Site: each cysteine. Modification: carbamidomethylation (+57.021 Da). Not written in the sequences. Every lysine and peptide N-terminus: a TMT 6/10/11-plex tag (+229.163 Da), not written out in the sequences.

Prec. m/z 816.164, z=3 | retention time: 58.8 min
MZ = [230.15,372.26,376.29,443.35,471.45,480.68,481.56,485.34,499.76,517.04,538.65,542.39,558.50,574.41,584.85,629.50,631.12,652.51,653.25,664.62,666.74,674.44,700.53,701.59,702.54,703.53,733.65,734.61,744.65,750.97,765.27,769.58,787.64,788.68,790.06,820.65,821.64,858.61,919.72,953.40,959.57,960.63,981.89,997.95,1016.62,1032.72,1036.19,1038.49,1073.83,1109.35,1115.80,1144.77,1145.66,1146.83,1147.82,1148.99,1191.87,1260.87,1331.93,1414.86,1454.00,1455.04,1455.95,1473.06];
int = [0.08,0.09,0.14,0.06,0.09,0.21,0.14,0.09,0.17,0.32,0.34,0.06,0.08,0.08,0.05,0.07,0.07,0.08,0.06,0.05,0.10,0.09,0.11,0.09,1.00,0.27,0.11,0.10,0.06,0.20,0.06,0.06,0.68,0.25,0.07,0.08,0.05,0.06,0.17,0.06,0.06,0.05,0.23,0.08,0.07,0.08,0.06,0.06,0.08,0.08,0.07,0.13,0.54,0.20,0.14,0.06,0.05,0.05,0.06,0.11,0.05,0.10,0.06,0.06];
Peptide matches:
#1 AALGSASATGVALDLVSKK (confidence 99%)
Molecular formula: C100[13C]12H195N24[15N]3O32; Calculated monoisotopic mass: 2445.4775 Da; Matched intensity: 51%; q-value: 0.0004; Protein: NAD(P)-binding domain-containing protein (PCAL00307_LOCUS21422, A0A7S4A772); Organism: Pelagomonas calceolata
Assigned peaks: b2 (372.26); y1 (376.29); b9-H2O^2+ (471.45); b9^2+ (480.68); b3 (485.34); b10-H2O^2+ (499.76); y5^2+ (517.04); b4 (542.39); b11^2+ (558.50); y6^2+ (574.41); b5 (629.50); y7^2+ (631.12); y8^2+ (666.74); b6 (700.53); y2 (733.65); y10^2+ (744.65); b7-H2O (769.58); b7 (787.64); b7 iso1 (788.68); y3 (820.65); b8 (858.61); y4 (919.72); y15^2+ (953.40); b9 (959.57); y16^2+ (981.89); b10 (1016.62); y5 (1032.72); b18^2+ (1036.19); y17^2+ (1038.49); y18^2+ (1073.83); b11 (1115.80); y6 (1147.82); y6 iso1 (1148.99); y7 (1260.87); y8 (1331.93); b14 (1414.86)

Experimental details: The sample is from Pelagomonas calceolata. Conditions of this sample: strain: CCMP1756; material: cells; medium: Aquil synthetic seawater; mixed conditions: iron replete, deplete and resupply at high and low light, day and night, plus pooled reference; fraction: 9. The protease used was trypsin. Data were collected with CID fragmentation on LTQ Orbitrap Velos. Fragment masses are of low resolution, good to about 0.5 m/z.